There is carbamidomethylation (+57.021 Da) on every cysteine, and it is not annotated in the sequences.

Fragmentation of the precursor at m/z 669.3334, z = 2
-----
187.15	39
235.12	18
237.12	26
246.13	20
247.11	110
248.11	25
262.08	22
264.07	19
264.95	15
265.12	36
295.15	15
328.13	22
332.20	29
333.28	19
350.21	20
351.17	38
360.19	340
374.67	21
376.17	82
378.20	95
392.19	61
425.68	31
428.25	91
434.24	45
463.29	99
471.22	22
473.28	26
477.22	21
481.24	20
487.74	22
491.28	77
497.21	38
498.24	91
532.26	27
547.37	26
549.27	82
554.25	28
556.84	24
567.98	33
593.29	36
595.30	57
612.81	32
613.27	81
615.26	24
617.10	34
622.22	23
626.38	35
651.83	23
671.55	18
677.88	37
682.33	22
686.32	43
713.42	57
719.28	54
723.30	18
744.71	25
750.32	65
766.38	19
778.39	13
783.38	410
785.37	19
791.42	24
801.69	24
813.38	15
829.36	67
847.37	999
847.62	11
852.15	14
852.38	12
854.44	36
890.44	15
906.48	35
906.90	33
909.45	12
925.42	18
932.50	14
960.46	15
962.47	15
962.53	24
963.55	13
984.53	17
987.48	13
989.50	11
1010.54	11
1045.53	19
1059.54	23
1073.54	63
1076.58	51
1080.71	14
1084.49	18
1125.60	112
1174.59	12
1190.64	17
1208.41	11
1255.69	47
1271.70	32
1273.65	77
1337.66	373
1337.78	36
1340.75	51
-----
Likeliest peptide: YTLIPHDFGM(+15.99)K
Est. probability: 99%
PTMs: oxidation on M10 | Chemical formula: C62H92N14O17S | Calculated mass: 1336.6486 Da | Backbone bonds with an ion: 8 of 10 | From protein: Poly [ADP-ribose] polymerase 1 (Parp1, P11103) | Location: 736-746 | Observed mass: 1336.652 Da
Marked peaks:
| m/z | ion |
|---|---|
| 237.12 | a2 |
| 247.11 | b2-18 |
| 265.12 | b2 |
| 350.21 | a3 |
| 351.17 | y3 |
| 360.19 | b3-18 |
| 378.20 | b3 |
| 434.24 | y4-64 |
| 463.29 | a4 |
| 473.28 | b4-18 |
| 491.28 | b4 |
| 497.21 | int PHDF |
| 498.24 | y4 |
| 549.27 | y5-64 |
| 613.27 | y5 |
| 686.32 | y6-64 |
| 750.32 | y6 |
| 783.38 | y7-64 |
| 829.36 | y7-18 |
| 847.37 | y7 |
| 960.46 | y8 |
| 987.48 | b8 |
| 1073.54 | y9 |
| 1174.59 | y10 |
| 1337.66 | prec |

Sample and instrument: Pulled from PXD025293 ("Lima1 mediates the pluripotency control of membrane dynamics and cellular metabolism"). Sample origin: Mus musculus. Sample conditions: treatment: proximity-dependent biotinylation of Lima1 interactors; extract: anti-biotin antibody enrichment of biotinylated peptides. The digestion used trypsin. Mass spectrometer: timsTOF Pro. The software merged each recognised isotope cluster into one peak at charge 1.